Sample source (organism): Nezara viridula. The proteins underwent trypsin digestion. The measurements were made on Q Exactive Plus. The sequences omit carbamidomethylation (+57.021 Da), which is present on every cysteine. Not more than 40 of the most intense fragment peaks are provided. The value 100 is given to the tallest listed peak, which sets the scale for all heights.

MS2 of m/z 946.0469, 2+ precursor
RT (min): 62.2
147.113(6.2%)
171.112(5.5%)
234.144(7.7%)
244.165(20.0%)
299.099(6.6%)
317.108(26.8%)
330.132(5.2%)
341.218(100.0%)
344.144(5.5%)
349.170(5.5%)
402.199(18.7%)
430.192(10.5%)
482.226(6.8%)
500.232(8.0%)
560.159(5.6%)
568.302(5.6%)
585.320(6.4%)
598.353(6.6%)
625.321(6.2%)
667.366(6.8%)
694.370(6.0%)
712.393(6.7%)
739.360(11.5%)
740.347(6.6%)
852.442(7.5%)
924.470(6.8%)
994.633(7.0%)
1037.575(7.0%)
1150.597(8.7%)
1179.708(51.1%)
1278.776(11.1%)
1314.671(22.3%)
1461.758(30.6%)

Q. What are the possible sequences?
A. {"GLVDDLVGQALLVTGVPPK": "99%"}

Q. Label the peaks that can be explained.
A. 147.113: y1, 171.112: b2, 244.165: y2, 341.218: y3, 344.144: DDL internal, 482.226: b5-H2O, 500.232: b5, 598.353: y6, 694.370: b7-H2O, 712.393: b7, 994.633: y10, 1179.708: y12, 1278.776: y13

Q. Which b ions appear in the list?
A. b2, b5 and b7.